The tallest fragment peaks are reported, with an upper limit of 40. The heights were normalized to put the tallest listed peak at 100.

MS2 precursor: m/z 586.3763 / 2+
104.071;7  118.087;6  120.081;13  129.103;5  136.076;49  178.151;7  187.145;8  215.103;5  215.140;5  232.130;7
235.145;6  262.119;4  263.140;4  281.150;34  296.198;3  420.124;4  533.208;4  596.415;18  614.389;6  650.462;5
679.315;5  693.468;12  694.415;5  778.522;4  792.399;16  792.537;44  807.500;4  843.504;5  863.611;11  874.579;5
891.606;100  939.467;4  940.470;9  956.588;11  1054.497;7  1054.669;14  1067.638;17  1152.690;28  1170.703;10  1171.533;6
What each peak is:
- 118.087: y1 +V
- 281.150: y2 +Y
- 596.415: b5
- 693.468: b6 +P
- 792.537: b7 +V
- 891.606: b8 +V
- 1054.669: b9 +Y
- 263.140: y2-H2O
- 874.579: b8-NH3
- 863.611: a8
- 296.198: int PVV
- 136.076: imm(Y)
Rank 1: KLIQLPVVYV
Estimated probability: 99%
Alternatives: none in contention
Modified residues: none
Chemical formula: C58H98N12O13
Calculated mass: 1170.7376 Da
Error: +0.4 ppm
Intensity explained: 58%
Cleavages seen: 5 of 9
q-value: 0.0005

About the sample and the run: This one is from Homo sapiens. Sample conditions: strain: HCT116; material: colon cancer cells. No protease was added before measurement. Acquisition was done on Orbitrap Fusion Lumos.